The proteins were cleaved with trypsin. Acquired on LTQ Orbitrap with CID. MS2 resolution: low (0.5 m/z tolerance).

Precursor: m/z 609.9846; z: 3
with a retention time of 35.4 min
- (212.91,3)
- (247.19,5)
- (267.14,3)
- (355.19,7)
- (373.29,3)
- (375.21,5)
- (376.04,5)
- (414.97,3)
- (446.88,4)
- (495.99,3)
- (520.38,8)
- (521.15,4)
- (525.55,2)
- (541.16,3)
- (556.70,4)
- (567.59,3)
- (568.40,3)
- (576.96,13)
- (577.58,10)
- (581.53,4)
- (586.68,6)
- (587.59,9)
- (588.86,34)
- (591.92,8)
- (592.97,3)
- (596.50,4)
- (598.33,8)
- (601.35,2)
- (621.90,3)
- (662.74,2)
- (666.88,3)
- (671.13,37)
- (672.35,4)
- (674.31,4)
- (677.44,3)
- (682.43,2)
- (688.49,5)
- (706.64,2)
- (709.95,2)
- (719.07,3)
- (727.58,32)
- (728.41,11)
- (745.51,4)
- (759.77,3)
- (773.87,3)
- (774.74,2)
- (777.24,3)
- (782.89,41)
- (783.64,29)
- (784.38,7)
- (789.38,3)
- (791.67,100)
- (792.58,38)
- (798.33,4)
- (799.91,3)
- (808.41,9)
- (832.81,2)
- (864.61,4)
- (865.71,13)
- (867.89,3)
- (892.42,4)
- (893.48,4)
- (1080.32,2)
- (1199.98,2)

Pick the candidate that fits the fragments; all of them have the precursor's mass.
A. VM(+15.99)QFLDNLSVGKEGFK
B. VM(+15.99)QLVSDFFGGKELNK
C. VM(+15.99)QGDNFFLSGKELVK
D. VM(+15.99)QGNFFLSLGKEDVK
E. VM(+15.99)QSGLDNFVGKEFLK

Choice B (VM(+15.99)QLVSDFFGGKELNK). Matched fragment ions of the b and y series: 5 for A, 17 for B, 7 for C, 6 for D and 8 for E.

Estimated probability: 99%
Annotation:
b2: 247.19
y7(2+): 373.29
b3: 375.21
y8(2+): 446.88
y9(2+): 520.38
y15(3+): 576.96
y12(2+): 671.13
y6: 688.49
y13(2+): 727.58
y7: 745.51
b7: 789.38
y14(2+): 791.67